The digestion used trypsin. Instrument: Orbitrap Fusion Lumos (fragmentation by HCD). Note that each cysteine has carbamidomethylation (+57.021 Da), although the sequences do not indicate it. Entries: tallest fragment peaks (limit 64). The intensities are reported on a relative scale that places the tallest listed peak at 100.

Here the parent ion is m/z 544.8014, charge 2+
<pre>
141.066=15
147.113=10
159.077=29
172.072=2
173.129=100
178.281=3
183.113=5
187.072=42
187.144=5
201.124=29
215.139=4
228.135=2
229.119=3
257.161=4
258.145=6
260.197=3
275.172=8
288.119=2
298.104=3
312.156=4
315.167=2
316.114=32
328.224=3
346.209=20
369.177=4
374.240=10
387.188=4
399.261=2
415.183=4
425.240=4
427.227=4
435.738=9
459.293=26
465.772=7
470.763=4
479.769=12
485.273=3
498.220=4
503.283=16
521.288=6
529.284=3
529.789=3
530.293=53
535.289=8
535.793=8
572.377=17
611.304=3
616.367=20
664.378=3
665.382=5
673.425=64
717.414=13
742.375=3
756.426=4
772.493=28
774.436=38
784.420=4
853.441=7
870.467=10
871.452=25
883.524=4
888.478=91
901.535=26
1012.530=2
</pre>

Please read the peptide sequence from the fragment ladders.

The 2+ precursor at m/z 544.8014 corresponds to a neutral mass of 1087.588 Da.

We read the y series from the C-terminus, starting from water plus a proton (19.018):
y1 147.113: +128.095 = K
y2 260.197: +113.084 = L/I
y3 374.240: +114.043 = N
y4 503.283: +129.043 = E
y5 616.367: +113.084 = L/I
y6 717.414: +101.047 = T
y7 774.436: +57.022 = G
y8 888.478: +114.042 = N
Going from the last y ion to the whole peptide (MH+): 200.12 = a gap (could be L/I + S, or T + V, in either order)

b ladder (N-terminus first), start = proton (1.007):
b2 201.124: +200.117 = a gap (could be L/I + S, or T + V, in either order)
b3 315.167: +114.043 = N

Partial sequence: [200.117]NGTLENLK. L is written for L/I.

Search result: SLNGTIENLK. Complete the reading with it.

- SL: calculated 200.116, observed 200.117
The peptide's calculated mass is 1087.587 Da.

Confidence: 99%
Peak identities:
- 141.066: int. GT-H2O
- 147.113: y_1
- 159.077: int. GT
- 172.072: int. NG
- 173.129: a_2
- 183.113: b_2-H2O
- 187.144: int. TI-CO
- 201.124: b_2
- 215.139: int. TI
- 228.135: int. LN
- 260.197: y_2
- 315.167: b_3
- 374.240: y_3
- 435.738: y_8-H2O 2+
- 485.273: y_4-H2O
- 503.283: y_4
- 535.793: precursor-H2O 2+
- 616.367: y_5
- 717.414: y_6
- 756.426: y_7-H2O
- 774.436: y_7
- 870.467: y_8-H2O
- 871.452: y_8-NH3
- 888.478: y_8